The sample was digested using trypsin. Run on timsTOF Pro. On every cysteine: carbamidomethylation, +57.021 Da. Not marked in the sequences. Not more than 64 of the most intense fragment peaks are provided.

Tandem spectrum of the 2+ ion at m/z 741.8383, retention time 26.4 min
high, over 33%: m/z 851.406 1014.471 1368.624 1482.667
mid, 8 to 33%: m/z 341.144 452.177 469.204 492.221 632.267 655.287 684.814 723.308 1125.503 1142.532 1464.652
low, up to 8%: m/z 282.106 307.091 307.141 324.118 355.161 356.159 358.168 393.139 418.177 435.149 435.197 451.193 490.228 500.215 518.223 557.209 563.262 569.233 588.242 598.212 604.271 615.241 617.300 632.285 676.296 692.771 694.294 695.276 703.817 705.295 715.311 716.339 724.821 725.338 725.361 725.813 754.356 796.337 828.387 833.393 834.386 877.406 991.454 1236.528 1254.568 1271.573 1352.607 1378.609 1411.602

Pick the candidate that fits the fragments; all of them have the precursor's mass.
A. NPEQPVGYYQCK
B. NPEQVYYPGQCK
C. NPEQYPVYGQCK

Answer: C

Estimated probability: 0.99
Explained peaks:
307.141 y2
435.197 y3
492.221 y4
655.287 y5
754.356 y6
851.406 y7
1014.471 y8
1142.532 y9
1271.573 y10
1368.624 y11
684.814 y11++
341.144 b3
469.204 b4
632.267 b5
828.387 b7
991.454 b8
418.177 y3-NH3
834.386 y7-NH3
1125.503 y9-NH3
676.296 y11-NH3++
324.118 b3-NH3
451.193 b4-H2O
452.177 b4-NH3
615.241 b5-NH3
604.271 a5
1482.667 precursor
355.161 internal-PEQ
518.223 internal-PEQY